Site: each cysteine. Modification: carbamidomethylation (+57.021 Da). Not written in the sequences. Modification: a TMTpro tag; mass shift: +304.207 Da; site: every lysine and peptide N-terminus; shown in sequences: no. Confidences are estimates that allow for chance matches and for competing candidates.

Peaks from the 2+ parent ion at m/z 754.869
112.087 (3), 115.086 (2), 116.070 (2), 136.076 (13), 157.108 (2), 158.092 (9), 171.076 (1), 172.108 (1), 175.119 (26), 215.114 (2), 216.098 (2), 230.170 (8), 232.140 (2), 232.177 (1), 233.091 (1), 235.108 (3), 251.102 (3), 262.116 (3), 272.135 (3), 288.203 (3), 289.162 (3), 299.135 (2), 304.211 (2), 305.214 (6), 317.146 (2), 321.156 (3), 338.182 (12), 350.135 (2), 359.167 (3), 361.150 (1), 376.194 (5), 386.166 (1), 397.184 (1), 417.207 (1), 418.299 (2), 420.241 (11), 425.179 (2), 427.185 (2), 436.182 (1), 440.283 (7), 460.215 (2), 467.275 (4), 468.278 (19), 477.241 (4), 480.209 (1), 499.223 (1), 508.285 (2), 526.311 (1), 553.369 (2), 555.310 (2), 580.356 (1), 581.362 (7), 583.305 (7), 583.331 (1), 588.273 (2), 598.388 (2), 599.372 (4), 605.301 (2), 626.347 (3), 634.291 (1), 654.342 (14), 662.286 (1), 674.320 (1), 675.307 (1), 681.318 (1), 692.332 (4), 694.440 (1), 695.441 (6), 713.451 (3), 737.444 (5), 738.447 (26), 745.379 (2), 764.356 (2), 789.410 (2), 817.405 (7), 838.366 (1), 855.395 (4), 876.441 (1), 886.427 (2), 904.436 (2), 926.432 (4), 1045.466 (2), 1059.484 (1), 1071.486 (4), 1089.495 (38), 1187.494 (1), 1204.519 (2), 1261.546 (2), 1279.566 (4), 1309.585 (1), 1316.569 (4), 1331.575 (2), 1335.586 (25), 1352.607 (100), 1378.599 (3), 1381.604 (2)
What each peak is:
175.119,y1
232.140,y2
289.162,y3
376.194,y4
477.241,y5
605.301,y6
692.332,y7
855.395,y8
926.432,y9
1089.495,y10
420.241,b1
583.305,b2
654.342,b3
817.405,b4
904.436,b5
157.108,y1-18
158.092,y1-17
215.114,y2-17
272.135,y3-17
359.167,y4-17
460.215,y5-17
588.273,y6-17
674.320,y7-18
675.307,y7-17
838.366,y8-17
1071.486,y10-18
886.427,b5-18
555.310,a2
626.347,a3
789.410,a4
876.441,a5
299.135,internal SQT-18
317.146,internal SQT
480.209,internal YSQT
112.087,imm(R-17)
136.076,imm(Y)
305.214,whole tag
Peptide candidates:
1) DYAYSQTSGGR (confidence 99%)
Modifications: only the fixed ones; Calculated mass: 1507.7228 Da; Matched intensity: 39%; Cleavages seen: 10 of 10; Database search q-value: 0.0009; Precursor neutral mass: 1507.723 Da; Order taken from the database: none

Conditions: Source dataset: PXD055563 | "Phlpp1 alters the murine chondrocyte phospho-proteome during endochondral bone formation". The analysed material came from Mus musculus. The sample: material: chondrocytes; extract: total protein (unenriched); fraction: 06. Digestion protease: trypsin. Instrument | Orbitrap Fusion Lumos.